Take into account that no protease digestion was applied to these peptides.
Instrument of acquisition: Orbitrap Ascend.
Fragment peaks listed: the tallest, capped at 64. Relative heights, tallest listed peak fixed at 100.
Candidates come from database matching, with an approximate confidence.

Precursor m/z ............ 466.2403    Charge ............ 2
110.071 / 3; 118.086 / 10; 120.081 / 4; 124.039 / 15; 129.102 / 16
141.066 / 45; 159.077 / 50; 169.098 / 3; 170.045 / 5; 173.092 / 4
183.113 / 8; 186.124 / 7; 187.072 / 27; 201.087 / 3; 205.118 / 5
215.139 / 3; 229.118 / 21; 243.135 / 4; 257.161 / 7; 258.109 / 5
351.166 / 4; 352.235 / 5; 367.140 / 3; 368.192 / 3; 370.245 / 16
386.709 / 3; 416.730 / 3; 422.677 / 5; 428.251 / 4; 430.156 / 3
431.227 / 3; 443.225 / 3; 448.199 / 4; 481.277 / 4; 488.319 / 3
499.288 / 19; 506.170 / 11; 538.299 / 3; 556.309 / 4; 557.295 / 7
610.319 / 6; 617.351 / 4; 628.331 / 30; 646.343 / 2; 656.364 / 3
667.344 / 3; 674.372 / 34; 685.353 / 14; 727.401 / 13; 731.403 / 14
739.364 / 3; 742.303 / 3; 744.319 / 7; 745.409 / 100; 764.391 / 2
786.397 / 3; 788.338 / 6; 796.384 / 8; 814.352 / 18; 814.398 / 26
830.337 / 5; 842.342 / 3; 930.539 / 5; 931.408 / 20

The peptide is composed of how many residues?
Residues: 9.

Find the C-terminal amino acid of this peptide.
Valine, i.e. V.

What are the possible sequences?
GEAGKLEEV
Probability: 99%

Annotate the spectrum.
y1 (118.086); a2 (159.077); internal EA-CO (173.092); internal GK (186.124); b2 (187.072); internal EA (201.087); internal LE-CO (215.139); y2-H2O (229.118); internal LE (243.135); internal AGK (257.161); b3 (258.109); internal AGKL (370.245); internal GKLE (428.251); b5 (443.225); b6-H2O (538.299); b6 (556.309); y5 (617.351); y6-H2O (656.364); b7-H2O (667.344); y6 (674.372); b7 (685.353); y7-H2O (727.401); y7 (745.409); a8 (786.397); b8-H2O (796.384); b8 (814.398)

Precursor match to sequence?
Using the theoretical m/z of 466.2402, one obtains an error of +0.2 ppm.

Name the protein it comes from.
Coronin-1B (CORO1B, Q9BR76), residues 448 to 456.

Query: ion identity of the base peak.
The ion at m/z 745.409 is y7, corresponding to the last 7 residues (AGKLEEV), charge 1+.